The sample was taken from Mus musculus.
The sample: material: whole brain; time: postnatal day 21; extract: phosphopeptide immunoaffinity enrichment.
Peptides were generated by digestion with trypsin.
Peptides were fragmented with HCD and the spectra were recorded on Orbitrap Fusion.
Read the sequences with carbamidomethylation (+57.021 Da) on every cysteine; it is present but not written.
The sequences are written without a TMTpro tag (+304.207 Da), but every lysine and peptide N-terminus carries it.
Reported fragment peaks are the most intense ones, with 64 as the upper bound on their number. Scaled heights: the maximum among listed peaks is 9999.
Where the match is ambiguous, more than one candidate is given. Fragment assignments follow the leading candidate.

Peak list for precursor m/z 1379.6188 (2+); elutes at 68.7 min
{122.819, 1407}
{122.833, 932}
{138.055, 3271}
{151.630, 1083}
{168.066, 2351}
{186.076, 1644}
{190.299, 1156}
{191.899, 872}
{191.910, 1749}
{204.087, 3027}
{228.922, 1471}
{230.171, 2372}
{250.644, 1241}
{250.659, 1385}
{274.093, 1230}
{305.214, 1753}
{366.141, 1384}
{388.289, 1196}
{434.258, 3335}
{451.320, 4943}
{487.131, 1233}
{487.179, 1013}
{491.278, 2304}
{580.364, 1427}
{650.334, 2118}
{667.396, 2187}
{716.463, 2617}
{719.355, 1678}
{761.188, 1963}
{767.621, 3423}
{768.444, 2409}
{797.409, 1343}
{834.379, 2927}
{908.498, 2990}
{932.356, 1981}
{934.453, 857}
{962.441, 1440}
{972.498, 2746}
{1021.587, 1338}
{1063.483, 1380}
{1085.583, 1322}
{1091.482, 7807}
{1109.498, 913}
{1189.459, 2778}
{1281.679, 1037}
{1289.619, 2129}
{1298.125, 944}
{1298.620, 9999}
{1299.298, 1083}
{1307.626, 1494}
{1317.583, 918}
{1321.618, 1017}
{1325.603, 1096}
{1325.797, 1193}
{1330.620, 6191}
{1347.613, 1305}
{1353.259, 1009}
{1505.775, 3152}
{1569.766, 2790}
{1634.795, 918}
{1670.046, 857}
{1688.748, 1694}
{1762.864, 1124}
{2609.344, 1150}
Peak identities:
b7-H3PO4	1091.482
prec-H3PO4++	1330.620
y1	451.320
b1	434.258
y11-CH4SO	1505.775
y6-CH4SO	908.498
b5-H3PO4	834.379
y11	1569.766
b7	1189.459
y6	972.498
y4	768.444
y3	667.396
b3	650.334
b5	932.356
tag ion	305.214
b12-H3PO4	1688.748
b4-H3PO4	719.355
b6-H3PO4	962.441
y2	580.364
y7-CH4SO	1021.587
y7	1085.583
prec-CH4SO++	1347.613
y13-CH4SO	1762.864
b9-H3PO4	1317.583
Candidate: ESES(+79.97)DQEPEEEIGM(+15.99)TSEK
Assignment confidence: secure
Monoisotopic mass: 2757.2073 Da; Mass error: +5.7 ppm; Explained intensity: 48%; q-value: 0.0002; From protein: Ankyrin-2 (Ank2, Q8C8R3); Residues: 1425-1442; Order not fixed by the main ion series: S2-E3, S4-D5, Q6-E7, P8-E11, G13-M14